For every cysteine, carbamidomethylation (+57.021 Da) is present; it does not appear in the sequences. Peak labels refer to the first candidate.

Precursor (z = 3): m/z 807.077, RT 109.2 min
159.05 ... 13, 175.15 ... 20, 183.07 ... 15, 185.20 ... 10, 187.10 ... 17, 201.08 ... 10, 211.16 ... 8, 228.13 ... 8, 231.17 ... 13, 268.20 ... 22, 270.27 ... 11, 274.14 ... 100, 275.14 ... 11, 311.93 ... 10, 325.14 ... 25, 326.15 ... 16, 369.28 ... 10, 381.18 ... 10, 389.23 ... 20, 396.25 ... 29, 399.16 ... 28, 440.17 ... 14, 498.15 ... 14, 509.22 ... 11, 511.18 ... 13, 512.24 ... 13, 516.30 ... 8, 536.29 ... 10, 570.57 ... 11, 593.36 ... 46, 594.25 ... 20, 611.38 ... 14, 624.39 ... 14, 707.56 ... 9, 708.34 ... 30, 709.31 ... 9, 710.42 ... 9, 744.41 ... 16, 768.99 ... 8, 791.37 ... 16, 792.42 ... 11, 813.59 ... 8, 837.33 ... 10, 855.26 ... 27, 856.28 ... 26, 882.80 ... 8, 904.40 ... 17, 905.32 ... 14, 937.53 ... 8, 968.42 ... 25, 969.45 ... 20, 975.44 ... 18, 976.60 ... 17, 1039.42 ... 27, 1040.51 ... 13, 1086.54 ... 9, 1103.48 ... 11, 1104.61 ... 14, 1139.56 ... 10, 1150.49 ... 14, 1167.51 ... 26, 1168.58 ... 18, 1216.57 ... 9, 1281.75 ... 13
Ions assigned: 175.15 y1+, 274.14 y2+, 389.23 y3+, 536.29 y4+, 593.36 y5+, 708.34 y6+, 855.26 y7+, 968.42 y8+, 1039.42 y9+, 1167.51 y10+, 187.10 b2+, 516.30 b5+, 744.41 b7+, 1139.56 b11+, 570.57 b11++, 837.33 y7-H2O+, 1150.49 y10-NH3+, 268.20 b3-H2O+, 369.28 b4-H2O+, 611.38 b6-H2O+, 159.05 a2+, 594.25 y5+ 13C, 709.31 y6+ 13C, 1040.51 y9+ 13C, 1168.58 y10+ 13C
Best match: VSVTEIDPINALQALM(ox)DGFDVR [almost certain, 99%]
Chemical formula: C105H171N27O36S
Theoretical neutral mass: 2418.2101 Da
Bond coverage: 14 of 21
From protein: Adenosylhomocysteinase (ahcY, A4ZHR8)
Residues: 292-313
Measured neutral mass: 2418.209 Da
Stretches of unproven order: V1-S2, V3-E5, I6-D7, P8-A11

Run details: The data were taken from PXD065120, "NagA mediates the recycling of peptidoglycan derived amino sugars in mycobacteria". The analysed material came from Mycolicibacterium smegmatis. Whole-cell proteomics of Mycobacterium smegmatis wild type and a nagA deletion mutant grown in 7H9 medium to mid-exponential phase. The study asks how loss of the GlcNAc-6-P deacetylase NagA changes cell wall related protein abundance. Conditions of this sample: material: whole cells; medium: Middlebrook 7H9; time: mid-exponential phase (OD600 0.8); genotype: nagA deletion mutant. Peptides were produced with trypsin as the protease. Tandem mass spectra were obtained on Orbitrap Fusion. Fragment tolerance: 0.5 m/z.